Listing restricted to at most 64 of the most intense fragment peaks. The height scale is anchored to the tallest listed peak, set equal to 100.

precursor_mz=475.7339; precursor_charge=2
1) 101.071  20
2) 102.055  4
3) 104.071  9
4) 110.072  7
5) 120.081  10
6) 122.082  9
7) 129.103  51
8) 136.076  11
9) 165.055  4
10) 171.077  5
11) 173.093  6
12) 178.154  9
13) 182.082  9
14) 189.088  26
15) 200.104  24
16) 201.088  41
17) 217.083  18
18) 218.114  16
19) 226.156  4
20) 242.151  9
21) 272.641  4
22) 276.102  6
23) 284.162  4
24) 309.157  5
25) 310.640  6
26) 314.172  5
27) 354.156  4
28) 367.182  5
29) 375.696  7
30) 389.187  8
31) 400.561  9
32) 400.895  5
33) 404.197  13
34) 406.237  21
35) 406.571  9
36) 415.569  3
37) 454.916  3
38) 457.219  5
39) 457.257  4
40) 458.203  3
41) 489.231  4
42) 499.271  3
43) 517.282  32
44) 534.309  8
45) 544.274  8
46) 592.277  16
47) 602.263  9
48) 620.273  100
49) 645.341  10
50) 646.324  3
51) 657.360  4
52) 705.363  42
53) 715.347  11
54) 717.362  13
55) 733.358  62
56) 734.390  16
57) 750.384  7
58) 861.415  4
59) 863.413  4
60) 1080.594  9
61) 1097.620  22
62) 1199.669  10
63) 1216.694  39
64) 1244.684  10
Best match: SEKSGMLQA - secure
Modified residues: none
Formula: C38H67N11O15S
Calculated monoisotopic mass: 949.4539 Da
Mass error: -0.7 ppm
Share of listed intensity explained: 54%
Protein: Nucleoprotein TPR (TPR, P12270)
Location: 1315-1323
Measured neutral mass: 949.453 Da
Residues whose order the peaks leave open: S1-E2, K3-G5
Fragment assignments:
imm(Q): 101.071
imm(E): 102.055
a2: 189.088
y2-H2O: 200.104
y2-NH3: 201.088
b2: 217.083
y2: 218.114
int(SGM): 276.102
b6^2: 310.640
y3-NH3: 314.172
b7^2: 367.182
int(SGML): 389.187
int(KSGM): 404.197
b5: 489.231
a6: 592.277
b6-H2O: 602.263
b6: 620.273
a7: 705.363
b7-H2O: 715.347
y7-NH3: 717.362
b7: 733.358
y7: 734.390
b8: 861.415

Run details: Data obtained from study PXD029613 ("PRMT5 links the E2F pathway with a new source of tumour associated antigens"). The sample was taken from Homo sapiens. Conditions of this sample: strain: HCT116; material: colon cancer cells. Peptides analyzed as is, no protease digest. Instrument used: Orbitrap Fusion Lumos.